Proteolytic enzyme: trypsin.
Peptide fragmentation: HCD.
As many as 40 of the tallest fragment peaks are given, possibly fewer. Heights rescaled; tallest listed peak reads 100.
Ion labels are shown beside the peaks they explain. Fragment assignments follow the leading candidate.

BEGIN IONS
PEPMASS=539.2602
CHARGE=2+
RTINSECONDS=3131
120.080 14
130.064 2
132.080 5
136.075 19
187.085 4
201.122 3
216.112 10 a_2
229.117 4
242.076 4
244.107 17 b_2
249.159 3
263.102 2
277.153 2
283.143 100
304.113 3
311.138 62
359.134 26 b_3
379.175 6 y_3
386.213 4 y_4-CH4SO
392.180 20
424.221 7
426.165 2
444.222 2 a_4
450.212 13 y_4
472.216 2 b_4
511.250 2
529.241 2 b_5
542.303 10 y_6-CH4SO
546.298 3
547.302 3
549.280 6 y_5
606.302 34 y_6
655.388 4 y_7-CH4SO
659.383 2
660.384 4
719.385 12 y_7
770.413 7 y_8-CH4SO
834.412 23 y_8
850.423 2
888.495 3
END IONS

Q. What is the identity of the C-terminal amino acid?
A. Arginine, written R.

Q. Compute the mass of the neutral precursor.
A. First m/z − 1.00728, then × 2: 1076.506 Da.

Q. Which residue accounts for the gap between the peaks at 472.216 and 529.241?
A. Between the peaks lies a gap of 57.025, matching glycine (G), for which the residue mass is 57.021.

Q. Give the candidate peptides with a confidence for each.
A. GWDLGVAGM(ox)R - firm, 99%

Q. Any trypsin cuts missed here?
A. Missed cleavages: none.

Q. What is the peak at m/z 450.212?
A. The annotation at m/z 450.212 is y_4, which stands for the last 4 residues (AGMR), charge 1+.

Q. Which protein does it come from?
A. FK506-binding protein (FGENESH: predicted gene_3.656, A0A0K3C9D8, Rhodotorula toruloides), residues 347 to 356.